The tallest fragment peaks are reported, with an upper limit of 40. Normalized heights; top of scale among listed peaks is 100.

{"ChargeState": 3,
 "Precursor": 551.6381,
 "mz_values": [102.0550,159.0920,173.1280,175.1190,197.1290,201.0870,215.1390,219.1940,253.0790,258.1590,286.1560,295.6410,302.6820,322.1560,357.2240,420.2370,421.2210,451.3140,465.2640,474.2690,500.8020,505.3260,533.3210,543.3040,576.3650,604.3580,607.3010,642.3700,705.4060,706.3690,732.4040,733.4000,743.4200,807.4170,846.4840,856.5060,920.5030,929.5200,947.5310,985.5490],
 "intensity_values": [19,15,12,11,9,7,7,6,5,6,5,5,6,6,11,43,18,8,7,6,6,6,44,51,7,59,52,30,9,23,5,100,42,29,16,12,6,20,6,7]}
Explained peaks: 175.1190 [y1]; 322.1560 [y2]; 421.2210 [y3]; 607.3010 [y4]; 706.3690 [y5]; 807.4170 [y6]; 920.5030 [y7]; 420.2370 [b1]; 533.3210 [b2]; 604.3580 [b3]; 733.4000 [b4]; 846.4840 [b5]; 947.5310 [b6]; 357.2240 [y3-CH4SO]; 543.3040 [y4-CH4SO]; 295.6410 [y4-NH3²⁺]; 642.3700 [y5-CH4SO]; 743.4200 [y6-CH4SO]; 856.5060 [y7-CH4SO]; 985.5490 [y8-CH4SO]; 929.5200 [b6-H2O]; 505.3260 [a2]; 576.3650 [a3]; 705.4060 [a4]; 197.1290 [internal-LT-H2O]; 201.0870 [internal-AE]; 215.1390 [internal-LT]; 258.1590 [internal-VW-CO]; 286.1560 [internal-VW]; 102.0550 [immonium E]; 159.0920 [immonium W]
Proposed sequence: [+304.2054]-DLAELTVWVM[+15.9949]R (confident)
Molecular formula: C67[13C]7H121N18[15N]O21S
Bonds covered: 10 of 10
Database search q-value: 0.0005
From protein: GDP-L-fucose synthase (PTTT1_LOCUS42649, A0A8J9TCS7)
Order taken from the database: none

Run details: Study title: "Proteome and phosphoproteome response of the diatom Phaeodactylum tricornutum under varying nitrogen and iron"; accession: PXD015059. Source organism: Phaeodactylum tricornutum. Sample conditions: material: cells. Proteolytic enzyme: trypsin. Recorded on LTQ Orbitrap Velos.